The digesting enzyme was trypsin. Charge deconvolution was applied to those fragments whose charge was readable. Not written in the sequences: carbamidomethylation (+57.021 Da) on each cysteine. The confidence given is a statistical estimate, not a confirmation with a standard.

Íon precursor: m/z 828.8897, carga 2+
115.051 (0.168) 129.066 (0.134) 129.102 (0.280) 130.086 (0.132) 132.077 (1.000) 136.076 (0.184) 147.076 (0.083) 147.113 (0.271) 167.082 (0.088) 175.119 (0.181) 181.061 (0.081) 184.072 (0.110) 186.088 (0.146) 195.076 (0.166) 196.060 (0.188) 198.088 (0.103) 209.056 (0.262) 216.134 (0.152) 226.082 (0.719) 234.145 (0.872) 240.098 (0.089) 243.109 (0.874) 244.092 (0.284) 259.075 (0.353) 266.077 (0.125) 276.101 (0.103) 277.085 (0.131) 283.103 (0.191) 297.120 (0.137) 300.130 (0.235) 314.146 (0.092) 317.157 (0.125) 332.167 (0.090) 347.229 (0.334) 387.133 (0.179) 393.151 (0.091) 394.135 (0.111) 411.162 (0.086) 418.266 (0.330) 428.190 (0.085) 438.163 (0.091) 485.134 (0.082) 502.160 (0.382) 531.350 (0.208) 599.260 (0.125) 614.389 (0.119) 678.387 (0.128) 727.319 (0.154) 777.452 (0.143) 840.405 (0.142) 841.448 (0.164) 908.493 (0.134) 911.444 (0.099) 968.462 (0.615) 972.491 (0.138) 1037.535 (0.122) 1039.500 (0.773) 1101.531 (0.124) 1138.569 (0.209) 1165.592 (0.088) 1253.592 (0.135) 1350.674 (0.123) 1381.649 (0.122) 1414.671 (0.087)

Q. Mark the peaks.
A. y1 147.113, y2 234.145, y3 347.229, y4 418.266, y5 531.350, y6 678.387, y7 841.448, y8 972.491, y9 1101.531, y12 1414.671, b2 243.109, b3 300.130, b4 428.190, y1-H2O 129.102, y1-NH3 130.086, y2-H2O 216.134, y6-CH4SO 614.389, y7-CH4SO 777.452, y8-CH4SO 908.493, y9-CH4SO 1037.535, y10-CH4SO 1165.592, y12-CH4SO 1350.674, b2-NH3 226.082, b3-NH3 283.103, b4-NH3 411.162, int QGQ 314.146, int M[Oxidation]LA 332.167, immonium Y 136.076

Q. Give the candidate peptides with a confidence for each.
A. NQGQQEMYM[Oxidation]LAISK
ID confidence: 99%

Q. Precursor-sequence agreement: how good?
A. Calculated m/z: 828.8896; error: +0.1 ppm.

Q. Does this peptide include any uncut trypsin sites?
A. None present.

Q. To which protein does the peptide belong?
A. Actin-related protein 2/3 complex subunit 3 (LOC118274446, D2Y5V5, Spodoptera frugiperda), residues 89 to 102; it is shared, with other genes numbering 1.

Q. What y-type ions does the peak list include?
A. y1, y2, y3, y4, y5, y6, y7, y8, y9 and y12.